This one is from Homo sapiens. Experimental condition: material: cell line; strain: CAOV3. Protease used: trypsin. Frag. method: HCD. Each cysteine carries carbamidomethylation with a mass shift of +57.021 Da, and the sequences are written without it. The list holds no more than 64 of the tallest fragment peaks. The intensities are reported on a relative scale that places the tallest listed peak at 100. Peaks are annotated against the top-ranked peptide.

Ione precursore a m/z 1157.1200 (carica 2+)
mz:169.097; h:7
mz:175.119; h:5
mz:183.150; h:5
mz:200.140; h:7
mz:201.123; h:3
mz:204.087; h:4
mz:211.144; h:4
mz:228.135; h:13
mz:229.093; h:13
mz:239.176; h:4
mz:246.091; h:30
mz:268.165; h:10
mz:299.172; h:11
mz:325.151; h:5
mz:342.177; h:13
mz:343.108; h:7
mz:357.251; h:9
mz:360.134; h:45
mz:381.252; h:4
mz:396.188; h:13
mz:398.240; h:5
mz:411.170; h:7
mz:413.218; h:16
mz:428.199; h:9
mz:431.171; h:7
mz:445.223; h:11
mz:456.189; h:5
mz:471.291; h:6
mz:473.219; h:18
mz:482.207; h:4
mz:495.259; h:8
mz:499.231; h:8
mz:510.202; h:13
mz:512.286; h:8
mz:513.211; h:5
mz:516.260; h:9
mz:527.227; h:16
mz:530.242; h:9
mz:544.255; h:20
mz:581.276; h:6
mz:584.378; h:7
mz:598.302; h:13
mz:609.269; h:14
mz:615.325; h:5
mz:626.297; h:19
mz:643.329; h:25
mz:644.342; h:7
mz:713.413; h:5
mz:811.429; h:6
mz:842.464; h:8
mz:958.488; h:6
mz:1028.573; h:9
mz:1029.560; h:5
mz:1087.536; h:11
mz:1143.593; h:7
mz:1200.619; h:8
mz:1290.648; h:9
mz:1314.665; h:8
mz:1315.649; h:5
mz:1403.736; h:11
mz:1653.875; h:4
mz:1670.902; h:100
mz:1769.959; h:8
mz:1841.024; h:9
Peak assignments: {"357.251": "y3+", "471.291": "y4+", "584.378": "y5+", "713.413": "y6+", "842.464": "y7+", "1028.573": "y9+", "1143.593": "y10+", "1290.648": "y11+", "1403.736": "y12+", "1670.902": "y15+", "1769.959": "y16+", "1841.024": "y17+", "246.091": "b2+", "360.134": "b3+", "473.219": "b4+", "544.255": "b5+", "643.329": "b6+", "811.429": "b8+", "1653.875": "y15-NH3+", "343.108": "b3-NH3+", "456.189": "b4-NH3+", "527.227": "b5-NH3+", "626.297": "b6-NH3+", "445.223": "a4+", "516.260": "a5+", "615.325": "a6+", "169.097": "int. PA", "183.150": "int. PL-CO", "200.140": "int. NI-CO", "211.144": "int. PL", "228.135": "int. NI", "229.093": "int. NN", "268.165": "int. AVP", "299.172": "int. NIA", "342.177": "int. NNI", "381.252": "int. IAVP", "398.240": "int. NIAV", "413.218": "int. NNIA"}
Proposed peptide: MNNIAVPAVIFDSVEELNPLK
Probability: 99%
Mods: none | Elemental formula: C104H169N25O32S | Theoretical neutral mass: 2312.2086 Da | Share of listed intensity explained: 73% | Organism: Homo sapiens | Measured neutral mass: 2312.225 Da | Residues whose order the peaks leave open: M1-N2, P7-A8, S13-V14, P19-K21